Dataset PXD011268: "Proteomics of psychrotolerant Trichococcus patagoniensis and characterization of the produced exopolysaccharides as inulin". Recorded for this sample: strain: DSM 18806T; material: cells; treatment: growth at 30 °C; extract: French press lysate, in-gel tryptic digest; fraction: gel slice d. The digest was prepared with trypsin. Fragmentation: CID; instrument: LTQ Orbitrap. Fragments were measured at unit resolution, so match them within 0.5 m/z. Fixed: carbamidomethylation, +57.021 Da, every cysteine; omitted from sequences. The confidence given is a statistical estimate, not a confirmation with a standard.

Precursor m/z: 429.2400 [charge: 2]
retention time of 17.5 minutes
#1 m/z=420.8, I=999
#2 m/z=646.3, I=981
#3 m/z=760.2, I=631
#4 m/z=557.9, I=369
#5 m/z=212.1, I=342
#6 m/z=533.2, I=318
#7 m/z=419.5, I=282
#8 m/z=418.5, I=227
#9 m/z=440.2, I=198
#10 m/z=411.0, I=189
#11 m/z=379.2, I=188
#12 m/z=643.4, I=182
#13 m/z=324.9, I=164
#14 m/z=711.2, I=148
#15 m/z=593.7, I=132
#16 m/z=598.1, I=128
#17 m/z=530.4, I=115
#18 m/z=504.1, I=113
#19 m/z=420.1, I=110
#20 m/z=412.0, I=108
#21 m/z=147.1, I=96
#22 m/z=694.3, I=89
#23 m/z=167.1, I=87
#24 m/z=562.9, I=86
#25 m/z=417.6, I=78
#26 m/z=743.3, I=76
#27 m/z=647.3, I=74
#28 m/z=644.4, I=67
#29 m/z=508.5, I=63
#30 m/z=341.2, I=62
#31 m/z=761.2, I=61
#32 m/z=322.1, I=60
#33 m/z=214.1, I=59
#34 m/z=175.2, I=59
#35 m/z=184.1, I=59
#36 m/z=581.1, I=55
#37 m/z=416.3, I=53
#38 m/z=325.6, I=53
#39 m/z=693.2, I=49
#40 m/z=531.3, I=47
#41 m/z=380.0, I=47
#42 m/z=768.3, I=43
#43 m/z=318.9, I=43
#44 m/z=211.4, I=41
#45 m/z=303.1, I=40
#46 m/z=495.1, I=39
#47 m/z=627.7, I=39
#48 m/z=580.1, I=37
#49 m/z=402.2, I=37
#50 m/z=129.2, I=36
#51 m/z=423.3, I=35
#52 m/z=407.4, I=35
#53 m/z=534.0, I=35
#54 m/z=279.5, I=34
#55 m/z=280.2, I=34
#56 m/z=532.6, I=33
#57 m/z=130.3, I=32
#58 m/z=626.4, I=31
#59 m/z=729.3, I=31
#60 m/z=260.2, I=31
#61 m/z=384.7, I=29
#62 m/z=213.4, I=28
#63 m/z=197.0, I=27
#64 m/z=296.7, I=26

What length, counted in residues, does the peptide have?
It has 8 residues.

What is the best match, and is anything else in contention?
1. PNIDSAIK (99%)

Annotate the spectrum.
| m/z | ion |
|---|---|
| 646.3 | y6+ |
| 760.2 | y7+ |
| 212.1 | b2+ |
| 533.2 | y5+ |
| 440.2 | b4+ |
| 324.9 | b3+ |
| 711.2 | b7+ |
| 598.1 | b6+ |
| 420.1 | parent-H2O++ |
| 147.1 | y1+ |
| 694.3 | b7-NH3+ |
| 743.3 | y7-NH3+ |
| 647.3 | y6+ 13C |
| 761.2 | y7+ 13C |
| 184.1 | a2+ |
| 693.2 | b7-H2O+ |
| 580.1 | b6-H2O+ |
| 260.2 | y2+ |

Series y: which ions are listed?
y1, y2, y5, y6 and y7.